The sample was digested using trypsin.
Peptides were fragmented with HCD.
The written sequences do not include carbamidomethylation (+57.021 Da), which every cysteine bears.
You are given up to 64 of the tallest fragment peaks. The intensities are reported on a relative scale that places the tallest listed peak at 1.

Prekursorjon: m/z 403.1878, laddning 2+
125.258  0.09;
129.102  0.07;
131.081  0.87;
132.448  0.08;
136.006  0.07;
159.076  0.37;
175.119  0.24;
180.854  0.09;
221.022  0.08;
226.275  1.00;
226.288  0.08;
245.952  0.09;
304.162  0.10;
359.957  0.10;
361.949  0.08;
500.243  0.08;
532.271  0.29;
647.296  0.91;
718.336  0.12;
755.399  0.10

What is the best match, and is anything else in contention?
SADEVER, 0.99

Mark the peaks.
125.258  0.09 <n/a>;
129.102  0.07 <n/a>;
131.081  0.87 <a2>;
132.448  0.08 <n/a>;
136.006  0.07 <n/a>;
159.076  0.37 <b2>;
175.119  0.24 <y1>;
180.854  0.09 <n/a>;
221.022  0.08 <n/a>;
226.275  1.00 <n/a>;
226.288  0.08 <n/a>;
245.952  0.09 <n/a>;
304.162  0.10 <y2>;
359.957  0.10 <n/a>;
361.949  0.08 <n/a>;
500.243  0.08 <n/a>;
532.271  0.29 <y4>;
647.296  0.91 <y5>;
718.336  0.12 <y6>;
755.399  0.10 <n/a>

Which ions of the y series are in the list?
y1, y2, y4, y5 and y6.

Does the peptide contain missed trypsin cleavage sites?
Count: 0.

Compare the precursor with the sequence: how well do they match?
theoretical_mz=403.1880; error=-0.4 ppm.